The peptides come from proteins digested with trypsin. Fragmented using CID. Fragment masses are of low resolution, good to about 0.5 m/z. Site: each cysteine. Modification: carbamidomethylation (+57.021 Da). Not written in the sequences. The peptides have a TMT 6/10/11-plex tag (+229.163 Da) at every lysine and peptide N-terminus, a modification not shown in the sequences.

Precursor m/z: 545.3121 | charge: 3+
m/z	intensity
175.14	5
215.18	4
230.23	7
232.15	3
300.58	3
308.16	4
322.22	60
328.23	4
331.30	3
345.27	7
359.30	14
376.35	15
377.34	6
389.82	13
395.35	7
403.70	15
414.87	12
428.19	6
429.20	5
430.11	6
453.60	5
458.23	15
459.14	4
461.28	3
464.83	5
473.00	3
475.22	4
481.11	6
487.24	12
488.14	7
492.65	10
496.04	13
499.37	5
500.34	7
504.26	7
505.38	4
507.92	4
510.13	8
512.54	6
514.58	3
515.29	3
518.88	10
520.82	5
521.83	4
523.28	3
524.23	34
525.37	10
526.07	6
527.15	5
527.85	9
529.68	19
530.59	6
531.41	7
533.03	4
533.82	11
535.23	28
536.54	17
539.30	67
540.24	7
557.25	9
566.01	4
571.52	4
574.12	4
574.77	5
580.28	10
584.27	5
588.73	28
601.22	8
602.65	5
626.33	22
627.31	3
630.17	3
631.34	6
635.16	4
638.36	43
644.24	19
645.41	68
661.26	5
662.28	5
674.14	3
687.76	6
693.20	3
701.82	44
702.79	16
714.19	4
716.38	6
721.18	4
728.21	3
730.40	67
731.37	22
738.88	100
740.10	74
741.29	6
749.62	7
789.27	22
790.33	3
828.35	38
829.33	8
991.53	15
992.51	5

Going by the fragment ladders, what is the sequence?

A neutral mass of 1632.914 Da follows from the precursor at m/z 545.3121 with charge 3+.

Beginning at water plus a proton (19.018), read the y ions from the C-terminus:
y1 175.14: +156.12 = R
y2 232.15: +57.01 = G
y3 345.27: +113.12 = L/I
y4 458.23: +112.96 = L/I
y5 557.25: +99.02 = V
y6 644.24: +86.99 = S
y8 828.35: +184.11 = tentatively A + L/I, or P + S, order unknown
y9 991.53: +163.18 = Y
Beyond the last y ion, up to the whole peptide (MH+): 642.39 = a gap, not read here

b ladder, starting at 1.007 for a proton, read from the N-terminus:
b1 359.30: +358.29 = E with the terminal +229.16
b2 430.11: +70.81 = A
b3 487.24: +57.13 = G

Across the two ladders, b 487.24 to the complement of y 991.53: 156.16 = R

Result: EAGRY(184.11 Da)SVLLGR, incomplete where a mass is shown. Any L could be I.

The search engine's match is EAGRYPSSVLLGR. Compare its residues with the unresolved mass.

PS weighs 184.085, for the gap of 184.11.
Total: 1632.915 Da calculated, 1632.914 Da from the precursor.

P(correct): 0.99
Annotation: 175.14 [y1]; 232.15 [y2]; 322.22 [b4^2]; 345.27 [y3]; 359.30 [b1]; 403.70 [b5^2]; 414.87 [y8^2]; 430.11 [b2]; 458.23 [y4]; 487.24 [b3]; 496.04 [b7^2 or y9^2]; 557.25 [y5]; 580.28 [b9-NH3^2 or b9-H2O^2]; 588.73 [b9^2]; 626.33 [b4-NH3 or y6-H2O]; 638.36 [y12^2]; 644.24 [y6]; 645.41 [b10^2]; 701.82 [b11^2]; 730.40 [b12^2]; 789.27 [b5-NH3]; 790.33 [b5-NH3 isotope]; 828.35 [y8]; 829.33 [y8 isotope]; 991.53 [y9]; 992.51 [y9 isotope]